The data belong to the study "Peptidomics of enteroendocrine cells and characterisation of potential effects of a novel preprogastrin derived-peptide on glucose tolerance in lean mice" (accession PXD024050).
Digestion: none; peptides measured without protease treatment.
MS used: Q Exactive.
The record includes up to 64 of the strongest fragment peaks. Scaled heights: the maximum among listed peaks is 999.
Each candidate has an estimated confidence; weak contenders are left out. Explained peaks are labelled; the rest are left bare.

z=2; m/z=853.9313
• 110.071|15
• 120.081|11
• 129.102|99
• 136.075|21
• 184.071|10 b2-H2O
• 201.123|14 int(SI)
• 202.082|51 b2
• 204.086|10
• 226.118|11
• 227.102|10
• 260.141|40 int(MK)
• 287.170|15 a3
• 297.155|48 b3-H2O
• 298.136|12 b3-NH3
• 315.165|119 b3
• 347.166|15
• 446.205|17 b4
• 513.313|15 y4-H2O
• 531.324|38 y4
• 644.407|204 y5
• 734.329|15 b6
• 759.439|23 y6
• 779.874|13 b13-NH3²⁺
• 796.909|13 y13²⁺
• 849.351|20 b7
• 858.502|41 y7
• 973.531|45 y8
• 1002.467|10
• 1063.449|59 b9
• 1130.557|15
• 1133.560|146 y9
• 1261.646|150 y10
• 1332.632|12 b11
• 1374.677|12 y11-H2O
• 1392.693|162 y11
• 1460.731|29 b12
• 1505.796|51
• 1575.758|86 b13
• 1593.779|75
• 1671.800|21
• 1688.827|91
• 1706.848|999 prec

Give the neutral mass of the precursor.
In daltons, 1705.848, from (m/z − 1.00728) × 2.

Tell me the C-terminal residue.
Leucine or isoleucine (L/I)

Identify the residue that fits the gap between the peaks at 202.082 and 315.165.
Taking the difference yields 113.083, in agreement with leucine or isoleucine (L/I), residue mass 113.084.

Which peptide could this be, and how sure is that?
NSIMKC(cam)DVDIRKDL 99%

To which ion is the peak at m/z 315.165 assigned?
What appears at m/z 315.165 is b3, namely the first 3 residues (NSI), charge 1+.